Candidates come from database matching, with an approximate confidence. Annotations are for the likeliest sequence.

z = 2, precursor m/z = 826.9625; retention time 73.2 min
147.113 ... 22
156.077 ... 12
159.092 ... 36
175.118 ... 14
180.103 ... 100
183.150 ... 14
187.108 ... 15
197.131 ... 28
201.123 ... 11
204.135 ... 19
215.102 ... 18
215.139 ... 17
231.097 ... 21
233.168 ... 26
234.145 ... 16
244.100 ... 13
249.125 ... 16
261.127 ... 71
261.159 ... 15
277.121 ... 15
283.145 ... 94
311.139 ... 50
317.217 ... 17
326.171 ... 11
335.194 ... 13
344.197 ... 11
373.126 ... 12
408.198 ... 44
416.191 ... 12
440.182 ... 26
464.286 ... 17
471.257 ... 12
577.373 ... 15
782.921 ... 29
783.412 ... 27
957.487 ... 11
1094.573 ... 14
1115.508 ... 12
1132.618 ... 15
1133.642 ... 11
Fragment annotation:
261.127  b2
408.198  b3
197.131  b2-CH4SO
147.113  y1
204.135  y2
464.286  y4
317.217  y3
577.373  y5
187.108  y2-NH3
344.197  b3-CH4SO
Putative peptide: LM[Oxidation]FIVDNNILFLGK
Estimated probability: 0.99
Modifications: oxidation on M2
Error: +5.9 ppm
Matched intensity: 27%
Cleavages seen: 7 of 13
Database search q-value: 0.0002
Source protein: Plasma serine protease inhibitor (SERPINA5, P05154)
Protein's organism: Homo sapiens
Neutral mass: 1651.910 Da
Order not shown by the fragments: L1-M2, I4-I9

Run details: The sample was taken from Homo sapiens. Recorded for this sample: material: seminal plasma; clinical group: healthy normozoospermic fertile. The proteins had been digested by trypsin. For these measurements the instrument was Q Exactive HF.